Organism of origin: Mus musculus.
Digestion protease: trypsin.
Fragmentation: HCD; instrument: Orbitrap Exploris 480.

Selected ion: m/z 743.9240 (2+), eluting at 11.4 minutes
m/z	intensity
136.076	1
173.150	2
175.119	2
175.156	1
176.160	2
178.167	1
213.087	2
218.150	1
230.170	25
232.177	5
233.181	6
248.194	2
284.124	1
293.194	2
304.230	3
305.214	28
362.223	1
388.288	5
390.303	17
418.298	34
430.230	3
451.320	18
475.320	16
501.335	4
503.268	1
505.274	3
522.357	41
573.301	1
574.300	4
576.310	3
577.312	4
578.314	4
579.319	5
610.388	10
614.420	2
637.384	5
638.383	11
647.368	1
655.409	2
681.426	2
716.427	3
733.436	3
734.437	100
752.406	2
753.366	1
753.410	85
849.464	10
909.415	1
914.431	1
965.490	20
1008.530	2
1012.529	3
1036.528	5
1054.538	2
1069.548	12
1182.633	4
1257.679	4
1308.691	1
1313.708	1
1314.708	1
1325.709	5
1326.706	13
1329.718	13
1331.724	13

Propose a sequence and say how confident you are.
(tmtpro)-LGYDPDAK(tmtpro)
Conf.: 99%
Alternative assignments: none in contention

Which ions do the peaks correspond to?
136.076 [immonium Y] | 213.087 [DP internal] | 284.124 [PDA internal] | 305.214 [intact tag] | 390.303 [a1] | 418.298 [b1] | 451.320 [y1] | 475.320 [b2] | 522.357 [y2] | 610.388 [a3] | 637.384 [y3] | 638.383 [b3] | 716.427 [y4-H2O] | 734.437 [y4] | 753.410 [b4] | 849.464 [y5] | 965.490 [b6] | 1008.530 [a7] | 1012.529 [y6] | 1036.528 [b7] | 1069.548 [y7]

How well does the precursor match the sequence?
Calculation gives m/z 743.9235, hence an error of +0.7 ppm.

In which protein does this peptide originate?
WD repeat-containing protein 46 (Wdr46, Q9Z0H1), residues 539 to 546.

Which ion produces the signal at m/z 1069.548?
The ion y7 accounts for m/z 1069.548: the last 7 residues (GYDPDAK), charge 1+.